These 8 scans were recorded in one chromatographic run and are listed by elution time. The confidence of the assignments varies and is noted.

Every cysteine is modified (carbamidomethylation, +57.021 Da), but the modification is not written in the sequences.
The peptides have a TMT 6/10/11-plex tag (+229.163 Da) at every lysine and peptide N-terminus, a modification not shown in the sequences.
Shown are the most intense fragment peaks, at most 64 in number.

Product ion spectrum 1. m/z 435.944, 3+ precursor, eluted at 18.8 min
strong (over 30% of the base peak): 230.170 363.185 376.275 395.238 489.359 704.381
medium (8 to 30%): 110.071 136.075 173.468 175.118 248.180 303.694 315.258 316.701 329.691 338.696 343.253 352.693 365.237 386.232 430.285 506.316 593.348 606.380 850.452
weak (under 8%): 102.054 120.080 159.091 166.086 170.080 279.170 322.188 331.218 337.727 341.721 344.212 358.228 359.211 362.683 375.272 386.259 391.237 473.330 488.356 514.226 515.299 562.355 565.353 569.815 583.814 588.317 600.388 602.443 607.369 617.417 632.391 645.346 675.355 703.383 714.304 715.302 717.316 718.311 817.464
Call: EFTPLLK
Chance of being right: 0.25
Runners-up: something else (0.75)
Peak labels:
m/z 376.275: y1
m/z 489.359: y2
m/z 602.443: y3
m/z 359.211: b1
m/z 704.381: b4
m/z 817.464: b5
m/z 331.218: a1
m/z 102.054: imm. E
m/z 120.080: imm. F
m/z 230.170: whole tag

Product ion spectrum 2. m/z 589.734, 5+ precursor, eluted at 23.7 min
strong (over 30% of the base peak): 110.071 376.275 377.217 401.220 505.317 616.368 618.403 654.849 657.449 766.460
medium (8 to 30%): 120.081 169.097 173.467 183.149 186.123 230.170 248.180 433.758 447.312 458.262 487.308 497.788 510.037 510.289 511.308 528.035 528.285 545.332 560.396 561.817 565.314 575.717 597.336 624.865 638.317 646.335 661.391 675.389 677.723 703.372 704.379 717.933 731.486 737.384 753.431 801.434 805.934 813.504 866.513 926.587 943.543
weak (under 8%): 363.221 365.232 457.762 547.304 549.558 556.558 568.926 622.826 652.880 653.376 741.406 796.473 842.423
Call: unidentified

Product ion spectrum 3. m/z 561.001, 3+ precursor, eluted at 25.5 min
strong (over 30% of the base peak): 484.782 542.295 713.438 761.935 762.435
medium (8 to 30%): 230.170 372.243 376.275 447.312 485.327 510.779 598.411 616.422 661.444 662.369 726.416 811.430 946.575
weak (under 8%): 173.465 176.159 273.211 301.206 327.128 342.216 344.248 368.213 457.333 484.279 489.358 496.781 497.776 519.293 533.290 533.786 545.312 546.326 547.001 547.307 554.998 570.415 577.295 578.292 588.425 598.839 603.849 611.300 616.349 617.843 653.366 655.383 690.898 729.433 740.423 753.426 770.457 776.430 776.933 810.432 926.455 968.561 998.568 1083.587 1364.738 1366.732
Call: no reliable match

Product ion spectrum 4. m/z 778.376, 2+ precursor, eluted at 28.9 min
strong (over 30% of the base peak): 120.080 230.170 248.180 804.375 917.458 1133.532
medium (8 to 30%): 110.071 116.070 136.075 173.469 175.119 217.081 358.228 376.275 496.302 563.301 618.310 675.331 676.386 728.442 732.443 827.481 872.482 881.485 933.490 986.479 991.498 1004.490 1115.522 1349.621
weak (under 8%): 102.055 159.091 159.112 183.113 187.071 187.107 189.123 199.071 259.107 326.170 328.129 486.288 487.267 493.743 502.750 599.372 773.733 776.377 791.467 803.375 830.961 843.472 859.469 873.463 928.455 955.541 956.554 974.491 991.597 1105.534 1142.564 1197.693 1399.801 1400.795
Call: QEMGEISEFSVA
Chance of being right: 0.99
Runners-up: none found
Peak labels:
m/z 189.123: y2
m/z 358.228: b1
m/z 487.267: b2
m/z 618.310: b3
m/z 675.331: b4
m/z 804.375: b5
m/z 917.458: b6
m/z 1004.490: b7
m/z 1133.532: b8
m/z 986.479: b7-H2O
m/z 1115.522: b8-H2O
m/z 1349.621: b10-H2O
m/z 776.377: a5
m/z 1105.534: a8
m/z 159.112: int(SV-CO)
m/z 187.071: int(GE)
m/z 187.107: int(SV)
m/z 199.071: int(SE-H2O)
m/z 217.081: int(SE)
m/z 102.055: imm. E
m/z 120.080: imm. F
m/z 230.170: whole tag

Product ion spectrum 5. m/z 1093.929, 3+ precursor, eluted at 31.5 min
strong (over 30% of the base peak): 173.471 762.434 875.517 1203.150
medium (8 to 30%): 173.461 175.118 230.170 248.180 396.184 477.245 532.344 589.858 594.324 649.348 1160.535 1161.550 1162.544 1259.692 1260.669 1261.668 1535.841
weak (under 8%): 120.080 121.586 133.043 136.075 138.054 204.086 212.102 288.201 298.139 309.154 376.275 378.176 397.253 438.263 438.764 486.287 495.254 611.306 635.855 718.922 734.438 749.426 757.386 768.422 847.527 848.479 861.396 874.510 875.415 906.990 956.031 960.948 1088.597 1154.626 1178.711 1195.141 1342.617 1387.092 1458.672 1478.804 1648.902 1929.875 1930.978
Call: none found
Several fragments fit a peptide of similar m/z: GAQYILPPNSVVYIGGAGDDKYAAILR (3+), giving y1 175.118, y2 288.201, b3 486.287, b4 649.348, b5 762.434, b6 875.517, y8 1178.711, y13 1535.841

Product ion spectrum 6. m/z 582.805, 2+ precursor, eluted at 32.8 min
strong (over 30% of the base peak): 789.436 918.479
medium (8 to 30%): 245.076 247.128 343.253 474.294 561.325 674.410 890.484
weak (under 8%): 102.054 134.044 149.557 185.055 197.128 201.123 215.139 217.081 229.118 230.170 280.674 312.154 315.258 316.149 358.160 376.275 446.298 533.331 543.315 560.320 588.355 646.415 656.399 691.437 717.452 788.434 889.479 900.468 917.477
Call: LMSLDELD
Chance of being right: 0.99
Runners-up: none found
Peak labels:
m/z 134.044: y1
m/z 247.128: y2
m/z 343.253: b1
m/z 474.294: b2
m/z 561.325: b3
m/z 674.410: b4
m/z 789.436: b5
m/z 918.479: b6
m/z 229.118: y2-H2O
m/z 358.160: y3-H2O
m/z 543.315: b3-H2O
m/z 656.399: b4-H2O
m/z 900.468: b6-H2O
m/z 315.258: a1
m/z 446.298: a2
m/z 533.331: a3
m/z 646.415: a4
m/z 890.484: a6
m/z 201.123: int(SL)
m/z 217.081: int(DE-CO)
m/z 245.076: int(DE)
m/z 316.149: int(SLD)
m/z 102.054: imm. E
m/z 230.170: whole tag

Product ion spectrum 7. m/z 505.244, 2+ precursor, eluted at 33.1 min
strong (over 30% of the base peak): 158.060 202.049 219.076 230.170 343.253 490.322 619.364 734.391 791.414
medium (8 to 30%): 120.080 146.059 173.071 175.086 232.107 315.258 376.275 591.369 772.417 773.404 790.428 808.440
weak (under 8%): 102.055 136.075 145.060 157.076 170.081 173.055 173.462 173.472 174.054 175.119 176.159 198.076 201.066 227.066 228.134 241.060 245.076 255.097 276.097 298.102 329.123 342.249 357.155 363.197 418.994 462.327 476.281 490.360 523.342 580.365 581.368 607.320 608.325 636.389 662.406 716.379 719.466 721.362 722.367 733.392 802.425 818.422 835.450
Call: no reliable match

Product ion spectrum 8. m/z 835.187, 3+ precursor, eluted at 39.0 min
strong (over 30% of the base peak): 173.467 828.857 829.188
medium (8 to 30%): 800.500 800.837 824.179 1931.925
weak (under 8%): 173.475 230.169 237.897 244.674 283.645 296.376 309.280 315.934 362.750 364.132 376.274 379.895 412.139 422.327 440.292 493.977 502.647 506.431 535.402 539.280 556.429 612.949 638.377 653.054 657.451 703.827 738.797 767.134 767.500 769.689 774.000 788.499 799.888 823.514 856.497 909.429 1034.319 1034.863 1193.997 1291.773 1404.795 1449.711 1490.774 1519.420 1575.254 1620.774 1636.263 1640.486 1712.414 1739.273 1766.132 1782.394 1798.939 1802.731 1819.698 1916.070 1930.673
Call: no confident match

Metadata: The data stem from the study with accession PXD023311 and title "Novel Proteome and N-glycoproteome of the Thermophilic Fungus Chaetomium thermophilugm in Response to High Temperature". Sampled organism(s): Thermochaetoides thermophila. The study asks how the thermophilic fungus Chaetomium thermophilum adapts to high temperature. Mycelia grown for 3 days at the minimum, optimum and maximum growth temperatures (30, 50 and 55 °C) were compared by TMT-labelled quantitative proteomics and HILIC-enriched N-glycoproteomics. Recorded for this sample: strain: CGMCC 3.17990; material: mycelium; medium: CCM medium; time: 3 days growth; temperature: 30, 50 and 55 °C mixed in one TMT set; fraction: 3. Proteins were subjected to digestion with trypsin. Spectra were acquired by HCD fragmentation; the instrument was Q Exactive Plus.